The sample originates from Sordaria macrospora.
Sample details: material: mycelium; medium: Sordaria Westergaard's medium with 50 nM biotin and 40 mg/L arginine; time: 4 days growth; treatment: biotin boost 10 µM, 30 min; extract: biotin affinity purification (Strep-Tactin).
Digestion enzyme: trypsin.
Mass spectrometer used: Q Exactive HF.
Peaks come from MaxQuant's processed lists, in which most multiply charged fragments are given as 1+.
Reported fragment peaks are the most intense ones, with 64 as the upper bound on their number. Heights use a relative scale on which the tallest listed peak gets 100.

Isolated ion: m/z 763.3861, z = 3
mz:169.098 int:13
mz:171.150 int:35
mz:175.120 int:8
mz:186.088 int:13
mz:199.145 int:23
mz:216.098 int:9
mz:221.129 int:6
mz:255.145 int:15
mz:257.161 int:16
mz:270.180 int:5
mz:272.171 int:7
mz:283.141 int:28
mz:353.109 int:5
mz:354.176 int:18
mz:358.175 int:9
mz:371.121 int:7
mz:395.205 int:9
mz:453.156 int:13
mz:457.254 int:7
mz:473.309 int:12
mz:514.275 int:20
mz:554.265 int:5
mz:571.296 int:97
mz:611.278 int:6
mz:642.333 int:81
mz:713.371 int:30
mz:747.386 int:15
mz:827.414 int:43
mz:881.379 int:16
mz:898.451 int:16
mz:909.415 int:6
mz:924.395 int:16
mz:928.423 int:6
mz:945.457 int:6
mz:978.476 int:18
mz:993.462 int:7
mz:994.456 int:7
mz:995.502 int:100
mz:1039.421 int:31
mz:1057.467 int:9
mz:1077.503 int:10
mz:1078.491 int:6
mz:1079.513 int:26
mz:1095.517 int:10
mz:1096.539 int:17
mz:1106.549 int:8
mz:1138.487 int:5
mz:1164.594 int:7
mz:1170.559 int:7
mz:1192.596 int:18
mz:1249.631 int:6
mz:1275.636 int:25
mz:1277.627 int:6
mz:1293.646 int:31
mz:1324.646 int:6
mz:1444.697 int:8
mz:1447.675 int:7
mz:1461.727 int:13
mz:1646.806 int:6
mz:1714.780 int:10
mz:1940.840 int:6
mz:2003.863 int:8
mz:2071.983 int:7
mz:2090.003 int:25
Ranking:
1. VVAENNLSHDLTPANAAGGGGAPR (confidence 99%)
Modified residues: none
Elemental formula: C95H154N32O34
Error: +2.6 ppm
Matched intensity: 72%
Backbone bonds with an ion: 17 of 23
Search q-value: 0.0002
Protein: Protein phosphatase PP2A regulatory subunit B (SMACR_04241, A0A8S8ZUE0)
Position in protein: 127-150
Observed mass: 2287.136 Da
Order not shown by the fragments: N5-S8, G20-A22
Matched peaks: y12 (995.50); y7 (571.30); y8 (642.33); b8 (827.41); a2 (171.15); b12 (1293.65); y9 (713.37); internal PAN (283.14); b10 (1079.51); b12-18 (1275.64); y22 (2090.00); b2 (199.15); y6 (514.28); b11 (1192.60); y12-17 (978.48); internal PANA (354.18); y13 (1096.54); y11 (898.45); y2-17 (255.15); b14 (1461.73); internal AN (186.09); internal PA (169.10); y1 (175.12); b14-17 (1444.70); y5 (457.25); y2 (272.17); y22-18 (2071.98); y20^2 (945.46); b16 (1646.81); y15 (1324.65); y7-17 (554.27); b3 (270.18)